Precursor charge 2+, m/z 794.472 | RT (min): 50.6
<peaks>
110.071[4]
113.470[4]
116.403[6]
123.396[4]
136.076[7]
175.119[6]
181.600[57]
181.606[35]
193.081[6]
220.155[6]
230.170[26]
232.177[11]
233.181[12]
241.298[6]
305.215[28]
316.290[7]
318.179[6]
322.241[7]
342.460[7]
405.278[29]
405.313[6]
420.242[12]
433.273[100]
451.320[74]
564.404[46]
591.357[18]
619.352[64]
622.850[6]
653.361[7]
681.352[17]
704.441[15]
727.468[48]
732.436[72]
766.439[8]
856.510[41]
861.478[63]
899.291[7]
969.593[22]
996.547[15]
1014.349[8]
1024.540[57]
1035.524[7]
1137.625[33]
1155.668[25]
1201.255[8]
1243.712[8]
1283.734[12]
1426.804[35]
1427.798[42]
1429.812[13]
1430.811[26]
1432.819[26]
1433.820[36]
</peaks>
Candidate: (tmtpro)-QWIEYIK(tmtpro) - confident, 99%
Modified residues: a TMTpro tag on the N-terminus and a TMTpro tag on K7
Formula: C64[13C]14H120N12[15N]4O18
Monoisotopic mass: 1586.9318 Da
Explained intensity: 62%
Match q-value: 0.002
Organism: Mus musculus
Neutral mass: 1586.929 Da
Peptide ends: one end was not made by the enzyme
Stretches of unproven order: none
Peak labels: 136.076 immonium Y, 305.215 whole tag, 405.278 a1, 420.242 y4-NH3++, 433.273 b1, 451.320 y1, 564.404 y2, 591.357 a2, 619.352 b2, 704.441 a3, 727.468 y3, 732.436 b3, 856.510 y4, 861.478 b4, 969.593 y5, 996.547 a5, 1024.540 b5, 1137.625 b6, 1155.668 y6

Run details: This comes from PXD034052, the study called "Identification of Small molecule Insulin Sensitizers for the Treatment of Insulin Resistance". Source organism: Mus musculus. Experimental condition: multiplex: pooled TMTpro-16plex channels of mixed experimental conditions. Protein cleavage by trypsin. Setup: Orbitrap Eclipse, HCD.